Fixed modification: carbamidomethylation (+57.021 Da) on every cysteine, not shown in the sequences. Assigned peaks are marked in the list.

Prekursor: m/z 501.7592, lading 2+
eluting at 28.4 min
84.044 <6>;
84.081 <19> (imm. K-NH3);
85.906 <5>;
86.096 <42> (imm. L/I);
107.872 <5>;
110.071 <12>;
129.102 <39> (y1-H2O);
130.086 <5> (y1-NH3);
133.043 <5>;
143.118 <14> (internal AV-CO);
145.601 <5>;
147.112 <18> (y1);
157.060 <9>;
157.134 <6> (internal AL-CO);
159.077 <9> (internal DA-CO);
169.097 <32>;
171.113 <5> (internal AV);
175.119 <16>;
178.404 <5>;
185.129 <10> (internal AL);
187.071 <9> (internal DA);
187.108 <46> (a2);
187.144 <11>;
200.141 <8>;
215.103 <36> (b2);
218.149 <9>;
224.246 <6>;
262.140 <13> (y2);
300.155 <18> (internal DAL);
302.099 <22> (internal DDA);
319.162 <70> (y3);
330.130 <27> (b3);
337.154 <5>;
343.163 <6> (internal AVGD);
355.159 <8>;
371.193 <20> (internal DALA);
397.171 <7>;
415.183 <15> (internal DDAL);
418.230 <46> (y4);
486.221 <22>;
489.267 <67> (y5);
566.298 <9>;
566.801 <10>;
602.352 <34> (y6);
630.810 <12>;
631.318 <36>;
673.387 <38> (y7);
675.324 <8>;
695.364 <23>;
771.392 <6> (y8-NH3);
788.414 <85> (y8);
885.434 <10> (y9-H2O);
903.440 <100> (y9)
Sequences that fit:
#1 VDDALAVGDK (99%)
Modifications: none
Elemental formula: C42H71N11O17
Calculated mass: 1001.5029 Da
Matched intensity: 75%
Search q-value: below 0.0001
From protein: S1 RNA binding domain-containing protein (TGME49_211670, A0A125YJ44)
Species: Toxoplasma gondii
Residues the ladder does not order: none

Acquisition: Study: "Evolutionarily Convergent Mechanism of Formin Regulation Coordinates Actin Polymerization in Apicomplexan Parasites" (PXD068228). The origin of the sample is Toxoplasma gondii ME49. The sample: strain: ME49; extract: in-gel tryptic digest. Proteins were proteolysed with trypsin. Measurements were performed with Orbitrap Eclipse as the instrument.